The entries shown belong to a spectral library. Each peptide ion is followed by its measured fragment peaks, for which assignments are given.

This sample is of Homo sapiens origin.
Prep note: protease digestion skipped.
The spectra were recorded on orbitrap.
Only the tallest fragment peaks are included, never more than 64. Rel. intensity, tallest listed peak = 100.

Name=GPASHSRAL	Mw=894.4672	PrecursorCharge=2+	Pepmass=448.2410
MZ	I(rel) (%)	annotation
110.071	21.9	imm(H)
113.071	3.2
127.087	61.1	a2
129.102	2.5
131.082	5.9	int. AS-CO
132.102	2.4	y1
141.102	8.1	int. PA-CO
155.081	52.8	b2
159.076	3.6	int. AS
169.097	6.1	int. PA
195.088	2.8
197.103	2.6	int. SH-CO
198.124	3.4	a3
203.139	2.2	y2
208.108	6.0	b3-H2O
225.099	9.5	int. SH
226.119	11.4	b3
227.028	2.3
227.036	2.1
239.114	2.3
244.141	2.4	int. SR
256.129	2.6	int. PAS
268.129	2.7
269.161	4.6
278.125	2.3
279.143	2.6
283.164	3.0	y5-H2O++
289.656	3.1
295.140	2.2	b4-H2O
318.167	2.6
347.175	3.8	b7++
362.026	2.1
363.188	4.5
370.208	2.3
383.167	2.4	int. ASHS
422.215	3.6	a5
441.245	3.9
446.272	36.5	y4
450.210	3.7	b5
468.233	2.3	int. SHSR
470.246	5.9
497.246	2.3
522.242	5.0
539.268	6.8
557.279	10.1
565.322	2.7	y5-H2O
566.305	4.7	y5-NH3
583.331	59.1	y5
591.263	4.5
610.304	2.2
628.315	6.7
635.325	3.3
652.351	11.6	y6-H2O
653.338	4.0	y6-NH3
670.362	98.4	y6
723.390	8.0	y7-H2O
724.377	2.8	y7-NH3
741.400	100.0	y7
751.384	3.3
764.380	6.5	b8
782.390	8.0
820.441	9.1	y8-H2O
838.454	21.1	y8
895.473	13.7	p
//
Posterior probability: 99%

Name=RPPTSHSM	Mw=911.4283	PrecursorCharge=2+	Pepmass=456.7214
MZ	I(rel) (%)	annotation
110.071	54.7	imm(H)
120.044	19.3
127.087	10.2
129.055	11.4
129.102	40.8
136.062	5.3
150.058	7.5	y1
157.108	8.5
159.076	21.5
166.053	29.7
169.097	4.4
177.091	10.5
183.150	4.7
187.075	8.2
187.108	16.9
189.087	8.7
205.086	29.8
211.096	4.7
215.121	3.7
216.098	5.9
221.080	5.6
223.075	15.4
223.097	9.7
223.108	13.1
225.099	5.0
227.035	6.2
237.091	6.6	y2
241.082	4.9
243.088	6.2
259.093	4.1
271.144	10.1
273.112	15.7
280.096	7.8
297.133	4.3
309.155	7.4
315.108	3.5
315.144	100.0
315.677	4.5
325.199	5.2
338.680	7.4	b6++
341.201	5.5
357.150	5.3
359.134	17.8
367.139	16.5
377.145	3.5
381.144	4.0
382.195	6.1	b7++
421.092	4.1
428.244	29.6
439.101	19.8
439.207	3.9
452.261	4.6	b4
495.269	4.5
511.298	9.5	a5
521.283	10.5	b5-H2O
539.293	26.6	b5
560.279	5.5
596.324	7.7
648.357	34.4	a6
661.328	10.9
676.352	7.8	b6
717.378	5.8
726.378	5.6
894.426	8.9
//
Posterior probability: 95%

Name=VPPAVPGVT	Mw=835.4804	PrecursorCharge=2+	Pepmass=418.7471
MZ	I(rel) (%)	annotation
120.081	13.1
129.102	6.4
133.086	8.0
136.076	19.3
141.102	19.3
143.118	8.1
169.097	57.8
169.133	63.1	a2
184.073	25.4
195.113	11.7
197.128	37.7	b2
215.139	19.2
219.135	5.8	y2
227.031	9.9
240.171	8.1
244.213	27.0
251.102	12.2
258.145	6.4	y3-H2O
266.150	41.9	int. PPA
268.166	33.6	int. PAV
272.161	27.5
283.177	6.0
294.181	6.9	b3
309.156	6.5
327.166	14.6
337.223	33.4	a4
351.203	11.3
355.198	5.6	y4-H2O
365.218	100.0	b4
373.208	21.0	y4
391.107	18.8
398.240	13.2
406.208	8.9
408.224	8.4
422.240	6.2	int. PAVPG
423.271	4.6
424.219	5.7
426.235	32.9
436.292	4.9	a5
438.271	5.1
448.255	17.7
464.286	9.9	b5
466.267	12.2
472.277	8.8	y5
495.295	10.7
505.277	23.5
511.323	16.0
517.320	5.1
521.309	5.7	int. PAVPGV
523.287	78.4
539.318	10.1
543.313	7.5	y6
547.323	26.7
576.350	6.7
594.361	41.0
604.347	12.0
608.376	58.6
622.355	43.8	y7-H2O
636.308	6.7
636.373	40.7
640.366	64.1	y7
707.444	9.3
735.439	5.6
737.418	50.1	y8
//
Posterior probability: 99%

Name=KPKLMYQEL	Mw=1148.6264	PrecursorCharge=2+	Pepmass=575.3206
MZ	I(rel) (%)	annotation
110.071	6.0
119.049	4.3
120.081	7.4
129.102	38.7
132.102	46.4	y1
133.086	9.6
136.076	100.0	imm(Y)
147.044	6.6
181.097	7.6
197.128	22.9
203.080	10.0
217.137	5.9	int. LM-CO
226.155	36.8	b2
227.029	4.1
240.098	5.5	int. QE-H2O
241.082	7.4
243.134	55.6	y2-H2O
245.132	5.4	int. LM
258.109	8.3	int. QE
267.117	12.8	int. MY-CO
292.129	10.0	int. YQ
295.111	4.1	int. MY
321.229	7.3
334.710	4.2
339.238	13.5	int. PKL
354.166	4.4
358.712	8.1
371.192	10.3	y3-H2O
381.223	6.7	b6++
389.736	5.6
394.281	4.3
401.221	6.4
421.171	4.2	int. YQE
449.322	5.0	b4-H2O
450.272	4.7
467.334	5.9	b4
470.279	12.3	int. PKLM
536.290	5.0	int. KLMY
578.366	12.5
580.362	4.1	b5-H2O
581.310	4.8
598.374	26.0	b5
605.347	12.7
630.397	4.4
633.343	9.8	int. PKLMY
707.415	5.2
709.406	34.5
733.446	14.3
743.429	7.0	b6-H2O
761.395	6.5
761.447	19.2
778.463	6.7
819.312	10.3
838.450	7.8
871.488	8.3	b7-H2O
872.473	10.9	b7-NH3
873.420	7.8
889.496	27.2	b7
890.437	4.9
920.364	5.0
1018.542	4.6	b8
1148.656	11.8
1179.391	4.8
1179.505	6.9
//
Posterior probability: 99%